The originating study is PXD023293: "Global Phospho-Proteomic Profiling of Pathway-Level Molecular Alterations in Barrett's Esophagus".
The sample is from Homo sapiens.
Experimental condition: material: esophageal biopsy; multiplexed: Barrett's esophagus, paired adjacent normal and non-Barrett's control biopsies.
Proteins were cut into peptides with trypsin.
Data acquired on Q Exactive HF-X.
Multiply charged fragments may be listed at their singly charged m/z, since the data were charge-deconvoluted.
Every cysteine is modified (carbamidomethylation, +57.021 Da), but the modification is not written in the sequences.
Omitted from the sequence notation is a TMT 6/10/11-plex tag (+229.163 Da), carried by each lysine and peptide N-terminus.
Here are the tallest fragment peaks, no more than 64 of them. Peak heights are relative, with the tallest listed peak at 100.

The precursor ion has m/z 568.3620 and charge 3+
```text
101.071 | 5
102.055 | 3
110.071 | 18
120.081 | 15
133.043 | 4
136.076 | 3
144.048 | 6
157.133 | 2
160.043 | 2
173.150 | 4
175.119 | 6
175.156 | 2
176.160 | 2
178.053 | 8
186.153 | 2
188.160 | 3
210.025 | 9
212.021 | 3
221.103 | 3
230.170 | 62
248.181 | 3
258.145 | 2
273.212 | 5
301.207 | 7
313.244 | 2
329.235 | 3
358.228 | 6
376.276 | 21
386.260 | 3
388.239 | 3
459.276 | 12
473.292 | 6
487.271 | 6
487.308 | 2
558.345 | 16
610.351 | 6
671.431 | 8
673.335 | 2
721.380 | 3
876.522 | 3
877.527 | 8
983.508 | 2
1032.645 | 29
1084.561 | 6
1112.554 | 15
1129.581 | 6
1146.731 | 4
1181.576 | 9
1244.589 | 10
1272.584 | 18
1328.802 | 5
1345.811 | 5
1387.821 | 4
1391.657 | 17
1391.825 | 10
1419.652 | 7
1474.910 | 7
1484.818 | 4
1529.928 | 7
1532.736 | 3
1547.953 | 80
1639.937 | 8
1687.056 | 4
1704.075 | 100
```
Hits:
1. ASAVIPSKDK (firm, 98%)
Monoisotopic mass: 1702.0598 Da
Precursor error: +2.6 ppm
Matched intensity: 26%
Bonds covered: 6 of 9
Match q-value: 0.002
Protein's organism: Homo sapiens
Order taken from the database: P6-D9
Peak labels: 230.170 = whole tag, 1032.645 = y5, 376.276 = y1, 558.345 = b4, 459.276 = b3, 671.431 = b5, 301.207 = b1, 473.292 = y2-18, 273.212 = a1, 388.239 = b2